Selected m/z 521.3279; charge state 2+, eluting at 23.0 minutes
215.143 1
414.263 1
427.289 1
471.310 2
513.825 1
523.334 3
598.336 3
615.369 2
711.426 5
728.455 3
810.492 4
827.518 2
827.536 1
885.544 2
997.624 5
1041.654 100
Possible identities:
1. TLVLLNGRR: 75%
2. TLVLINGRR: 10%
The sequence fits with Ile and with Leu.
Precursor neutral mass: 1040.641 Da
Annotation (first sequence): 215.14 is b(2) | 414.26 is y(7)(2+) | 427.29 is b(4) | 598.34 is y(5)-NH3 | 615.37 is y(5) | 711.43 is y(6)-NH3 | 728.46 is y(6) | 810.49 is y(7)-NH3 | 827.52 is y(7) | 1041.65 is precursor

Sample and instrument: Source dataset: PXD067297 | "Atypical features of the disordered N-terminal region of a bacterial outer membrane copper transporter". Organism(s): Caulobacter vibrioides NA1000. Sample conditions: strain: NA1000; medium: PYE. Enzyme: trypsin. Acquired on timsTOF Pro.